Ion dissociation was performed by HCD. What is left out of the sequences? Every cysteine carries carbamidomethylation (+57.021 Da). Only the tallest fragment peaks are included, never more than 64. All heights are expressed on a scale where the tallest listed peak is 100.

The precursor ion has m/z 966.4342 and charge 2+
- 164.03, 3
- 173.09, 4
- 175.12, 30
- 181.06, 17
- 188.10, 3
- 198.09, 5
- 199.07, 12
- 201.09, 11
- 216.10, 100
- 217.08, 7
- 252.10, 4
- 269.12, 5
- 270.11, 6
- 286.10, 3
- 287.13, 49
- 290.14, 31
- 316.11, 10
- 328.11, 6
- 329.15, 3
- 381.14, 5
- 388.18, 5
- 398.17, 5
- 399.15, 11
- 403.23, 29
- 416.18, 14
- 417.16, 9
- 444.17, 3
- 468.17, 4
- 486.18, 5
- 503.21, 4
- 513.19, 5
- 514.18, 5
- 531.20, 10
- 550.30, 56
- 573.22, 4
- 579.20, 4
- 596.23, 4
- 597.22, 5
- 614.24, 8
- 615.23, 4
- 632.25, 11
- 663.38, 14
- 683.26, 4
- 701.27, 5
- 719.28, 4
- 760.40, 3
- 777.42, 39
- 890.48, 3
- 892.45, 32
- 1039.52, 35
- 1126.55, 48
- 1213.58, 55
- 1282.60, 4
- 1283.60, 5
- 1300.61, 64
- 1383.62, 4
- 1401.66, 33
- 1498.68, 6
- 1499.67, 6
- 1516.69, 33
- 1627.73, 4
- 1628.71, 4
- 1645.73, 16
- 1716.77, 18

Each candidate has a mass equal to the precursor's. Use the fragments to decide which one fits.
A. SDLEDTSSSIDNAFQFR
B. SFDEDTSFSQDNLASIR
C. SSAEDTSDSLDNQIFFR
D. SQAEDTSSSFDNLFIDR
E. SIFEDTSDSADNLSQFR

D, SQAEDTSSSFDNLFIDR. Matched b and y ions: 1 for A, 1 for B, 1 for C, 21 for D and 1 for E.

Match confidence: 0.99
Fragment assignments:
internal-AE-CO	173.09
y1+	175.12
a2+	188.10
b2-H2O+	198.09
b2-NH3+	199.07
internal-AE	201.09
b2+	216.10
internal-DT	217.08
b3-H2O+	269.12
b3-NH3+	270.11
b3+	287.13
y2+	290.14
internal-AED	316.11
internal-QAE	329.15
a4+	388.18
b4-H2O+	398.17
b4-NH3+	399.15
y3+	403.23
b4+	416.18
internal-AEDT	417.16
internal-QAED	444.17
a5+	503.21
b5-H2O+	513.19
b5-NH3+	514.18
b5+	531.20
y4+	550.30
b6-H2O+	614.24
b6+	632.25
y5+	663.38
b7-H2O+	701.27
b7+	719.28
y6-NH3+	760.40
y6+	777.42
y7+	892.45
y8+	1039.52
y9+	1126.55
y10+	1213.58
y11-H2O+	1282.60
y11-H2O+ iso1	1283.60
y11+	1300.61
y12+	1401.66
y13-H2O+	1498.68
y13-NH3+	1499.67
y13+	1516.69
y14-H2O+	1627.73
y14-NH3+	1628.71
y14+	1645.73
y15+	1716.77